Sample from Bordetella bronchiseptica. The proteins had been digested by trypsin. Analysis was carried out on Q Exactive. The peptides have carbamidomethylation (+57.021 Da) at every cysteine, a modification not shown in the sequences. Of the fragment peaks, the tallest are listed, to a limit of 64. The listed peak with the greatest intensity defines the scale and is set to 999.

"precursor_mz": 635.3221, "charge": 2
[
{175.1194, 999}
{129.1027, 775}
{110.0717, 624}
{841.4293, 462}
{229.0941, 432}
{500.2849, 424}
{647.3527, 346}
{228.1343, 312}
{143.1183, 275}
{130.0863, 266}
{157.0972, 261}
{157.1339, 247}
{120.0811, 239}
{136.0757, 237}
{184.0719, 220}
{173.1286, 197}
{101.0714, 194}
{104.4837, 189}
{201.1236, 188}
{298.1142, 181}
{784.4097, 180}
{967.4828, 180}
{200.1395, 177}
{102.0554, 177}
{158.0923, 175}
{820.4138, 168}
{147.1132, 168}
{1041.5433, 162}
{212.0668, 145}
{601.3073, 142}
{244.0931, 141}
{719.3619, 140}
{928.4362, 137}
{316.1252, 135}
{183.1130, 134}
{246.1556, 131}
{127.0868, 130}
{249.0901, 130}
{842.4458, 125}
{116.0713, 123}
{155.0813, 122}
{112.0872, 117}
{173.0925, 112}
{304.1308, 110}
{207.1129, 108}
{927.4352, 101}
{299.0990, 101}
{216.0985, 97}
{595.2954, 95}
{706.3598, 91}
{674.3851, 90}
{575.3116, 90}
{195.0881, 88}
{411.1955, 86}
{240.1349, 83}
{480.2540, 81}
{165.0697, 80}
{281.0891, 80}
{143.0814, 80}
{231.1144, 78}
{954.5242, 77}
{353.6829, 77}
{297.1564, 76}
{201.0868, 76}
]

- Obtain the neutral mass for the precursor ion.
  M = (m/z − 1.00728) × 2 = 1268.630 Da.

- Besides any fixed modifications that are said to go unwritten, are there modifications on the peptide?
  None to report.

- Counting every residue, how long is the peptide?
  11 residues in total.

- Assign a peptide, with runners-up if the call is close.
  NNSLGHFPLDR
How sure: very high
Close rivals: none in contention

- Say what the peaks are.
  Imm-H (110.0717), Imm-R-NH3 (112.0872), Imm-F (120.0811), y1-NH3 (158.0923), y1 (175.1194), b2-NH3 (212.0668), b2 (229.0941), b3-H2O (298.1142), b3-NH3 (299.0990), b3 (316.1252), b4-H2O (411.1955), y4 (500.2849), y5 (647.3527), y6 (784.4097), y7 (841.4293), y8 (954.5242), y9 (1041.5433)